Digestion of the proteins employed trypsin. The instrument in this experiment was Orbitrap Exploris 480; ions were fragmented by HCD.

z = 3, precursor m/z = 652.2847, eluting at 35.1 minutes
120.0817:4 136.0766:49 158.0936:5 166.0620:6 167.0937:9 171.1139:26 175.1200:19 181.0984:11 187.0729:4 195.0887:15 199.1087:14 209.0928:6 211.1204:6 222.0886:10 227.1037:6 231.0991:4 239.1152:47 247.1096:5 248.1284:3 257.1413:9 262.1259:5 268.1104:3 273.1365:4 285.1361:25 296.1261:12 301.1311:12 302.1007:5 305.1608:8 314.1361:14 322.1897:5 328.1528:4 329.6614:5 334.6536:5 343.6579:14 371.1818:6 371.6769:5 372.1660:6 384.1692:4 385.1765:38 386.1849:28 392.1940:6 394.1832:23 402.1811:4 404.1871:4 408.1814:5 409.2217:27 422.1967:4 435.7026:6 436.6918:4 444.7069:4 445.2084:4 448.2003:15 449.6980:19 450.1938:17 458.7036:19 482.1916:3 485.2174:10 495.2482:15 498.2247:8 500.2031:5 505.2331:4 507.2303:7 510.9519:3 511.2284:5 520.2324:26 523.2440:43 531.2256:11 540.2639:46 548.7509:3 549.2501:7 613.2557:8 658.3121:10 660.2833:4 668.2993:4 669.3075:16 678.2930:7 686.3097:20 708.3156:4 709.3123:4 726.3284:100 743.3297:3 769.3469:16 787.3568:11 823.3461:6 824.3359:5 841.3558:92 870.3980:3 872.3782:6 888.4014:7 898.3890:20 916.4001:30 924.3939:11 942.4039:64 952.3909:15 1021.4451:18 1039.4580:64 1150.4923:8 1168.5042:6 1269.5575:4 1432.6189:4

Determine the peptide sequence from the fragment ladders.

The precursor, m/z 652.2847 with charge state 3+, has neutral mass 1953.832 Da.

The y series is read from the C-terminus and starts from water plus a proton (19.018):
y1 175.1200: +156.1022 = R
y2 322.1897: +147.0697 = F
y3 409.2217: +87.0320 = S
y4 540.2639: +131.0422 = M
y5 669.3075: +129.0436 = E
y6 726.3284: +57.0209 = G
y7 841.3558: +115.0274 = D
y8 942.4039: +101.0481 = T
y9 1039.4580: +97.0541 = P
y10 1168.5042: +129.0462 = E
y11 1269.5575: +101.0533 = T
y12 1432.6189: +163.0614 = Y
Mass difference, last y ion to MH+: 522.22 = residues not identified by this step

For the b series, read from the N-terminus and start from a proton (1.007):
b2 239.1152: +238.1079 = a gap (could be H + T, in either order)
b3 386.1849: +147.0697 = F
b4 523.2440: +137.0591 = H
b5 686.3097: +163.0657 = Y
b6 787.3568: +101.0471 = T
b7 916.4001: +129.0433 = E

Combined: {238.1079}FHYTEPTDGEMSFR. These steps give only the mass of each gap.

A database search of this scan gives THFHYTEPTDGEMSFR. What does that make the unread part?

- TH: calculated 238.107, observed 238.1079
Its calculated mass is 1953.832 Da, and the precursor gives 1953.832.

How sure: 99%
Annotation:
imm. F 120.0817
imm. Y 136.0766
y1-NH3 158.0936
int PT-CO 171.1139
y1 175.1200
int PT-H2O 181.0984
int GE 187.0729
int PT 199.1087
int EP-H2O 209.0928
a2 211.1204
int EP 227.1037
int TE 231.0991
b2 239.1152
int HF-CO 257.1413
b4++ 262.1259
int HY-CO 273.1365
int HF 285.1361
int PTD-H2O 296.1261
int HY 301.1311
int DGE 302.1007
y2-NH3 305.1608
int PTD 314.1361
y2 322.1897
int TEP 328.1528
b5-H2O++ 334.6536
b5++ 343.6579
int HYT-H2O 384.1692
b6-H2O++ 385.1765
b3 386.1849
y3-NH3 392.1940
b6++ 394.1832
int HYT 402.1811
y3 409.2217
int HFH 422.1967
int FHY 448.2003
b7-H2O++ 449.6980
b7++ 458.7036
a4 495.2482
b8-H2O++ 498.2247
int PTDGE 500.2031
b4-H2O 505.2331
b8++ 507.2303
y9-H2O++ 511.2284
y9++ 520.2324
b4 523.2440
int HYTE 531.2256
y4 540.2639
b9-H2O++ 548.7509
int FHYT 549.2501
a5 658.3121
b5-H2O 668.2993
y5 669.3075
b5 686.3097
y6-H2O 708.3156
y6 726.3284
b6-H2O 769.3469
b6 787.3568
y7-H2O 823.3461
y7-NH3 824.3359
y7 841.3558
a7 888.4014
b7-H2O 898.3890
b7 916.4001
y8-H2O 924.3939
y8 942.4039
y9-H2O 1021.4451
y9 1039.4580
y10-H2O 1150.4923
y10 1168.5042
y11 1269.5575
y12 1432.6189